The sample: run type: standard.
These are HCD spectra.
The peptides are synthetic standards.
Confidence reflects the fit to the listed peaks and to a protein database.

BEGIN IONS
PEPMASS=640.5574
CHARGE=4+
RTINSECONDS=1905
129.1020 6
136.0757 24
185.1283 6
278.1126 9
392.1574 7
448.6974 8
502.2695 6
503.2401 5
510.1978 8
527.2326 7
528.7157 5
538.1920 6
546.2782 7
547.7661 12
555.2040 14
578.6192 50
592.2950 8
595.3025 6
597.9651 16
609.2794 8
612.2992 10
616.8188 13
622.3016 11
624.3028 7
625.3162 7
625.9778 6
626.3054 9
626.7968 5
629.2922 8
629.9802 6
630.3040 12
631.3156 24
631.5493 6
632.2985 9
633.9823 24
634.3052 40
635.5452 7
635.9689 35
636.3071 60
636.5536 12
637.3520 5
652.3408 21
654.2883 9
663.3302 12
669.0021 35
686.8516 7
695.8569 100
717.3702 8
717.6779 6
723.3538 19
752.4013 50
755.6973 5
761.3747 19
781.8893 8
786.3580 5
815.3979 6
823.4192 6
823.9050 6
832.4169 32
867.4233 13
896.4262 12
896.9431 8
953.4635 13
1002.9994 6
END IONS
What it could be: {"GGYNYVNQC(+57.02)LSATQNKTFQTHK": 0.99}
PTMs: carbamidomethylation on C9
Molecular formula: C110H167N33O36S
Precursor mass error: +1.3 ppm
Explained intensity: 56%
Neutral mass: 2558.200 Da
Order not shown by the fragments: G2-Y3, T13-Q14, N15-K22
Peak labels:
y12^2+	695.8569
p-NH3^4+	636.3071
y13^2+	752.4013
y16^3+	635.9689
y17^3+	669.0021
y14^2+	832.4169
immonium Y	136.0757
y11^2+	652.3408
y18^3+	723.3538
y19^3+	761.3747
y15^3+	597.9651
y16^2+	953.4635
y10^2+	616.8188
p-NH3^4+ isotope	636.5536
b3	278.1126
y21^4+	626.3054
b6	654.2883
y12-H2O^2+	686.8516
b4	392.1574
y17^2+	1002.9994
b5-NH3	538.1920
y1-H2O	129.1020
y8^2+	502.2695
y14-H2O^2+	823.4192
y14-NH3^2+	823.9050